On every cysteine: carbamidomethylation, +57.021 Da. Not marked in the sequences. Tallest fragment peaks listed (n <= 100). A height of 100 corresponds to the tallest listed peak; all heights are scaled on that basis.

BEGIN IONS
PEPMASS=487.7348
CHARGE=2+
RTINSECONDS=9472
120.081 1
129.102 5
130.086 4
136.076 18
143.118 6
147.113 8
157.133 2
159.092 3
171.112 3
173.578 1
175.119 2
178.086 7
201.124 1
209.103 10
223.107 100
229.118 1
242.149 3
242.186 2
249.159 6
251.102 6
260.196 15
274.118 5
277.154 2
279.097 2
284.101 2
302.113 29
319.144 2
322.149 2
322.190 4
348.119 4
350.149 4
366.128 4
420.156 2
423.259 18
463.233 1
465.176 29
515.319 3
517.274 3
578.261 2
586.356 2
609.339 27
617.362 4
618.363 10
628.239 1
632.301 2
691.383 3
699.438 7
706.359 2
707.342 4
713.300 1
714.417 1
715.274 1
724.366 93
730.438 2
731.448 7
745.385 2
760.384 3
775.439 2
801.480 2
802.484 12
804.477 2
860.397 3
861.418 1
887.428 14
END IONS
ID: SYDWYLK (confidence 99%)
Calculated monoisotopic mass: 973.4545 Da
Mass error: +0.5 ppm
Bonds covered: 6 of 6
Observed mass: 973.455 Da
Interpreted peaks: {"223.107": "a2", "724.366": "y5", "302.113": "int(DW)", "465.176": "int(YDW)", "609.339": "y4", "136.076": "Y immonium", "423.259": "y3", "260.196": "y2", "887.428": "y6", "147.113": "y1", "251.102": "b2", "249.159": "int(YL-CO)", "129.102": "y1-H2O", "274.118": "int(DW-CO)", "130.086": "y1-NH3", "348.119": "b3-H2O", "707.342": "y5-NH3", "350.149": "int(WY)", "366.128": "b3", "159.092": "W immonium", "242.186": "y2-H2O", "706.359": "y5-H2O", "578.261": "int(DWYL)", "277.154": "int(YL)", "279.097": "int(YD)", "463.233": "int(WYL)", "628.239": "int(YDWY)", "715.274": "b5"}

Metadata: The sample material stems from Schaalia odontolytica. Sample conditions: material: cell wall; medium: brain heart infusion (BHI) broth; time: 24 h growth; extract: mutanolysin-released cell wall proteins. Cleaved with trypsin. What were the spectra measured on? Orbitrap Fusion.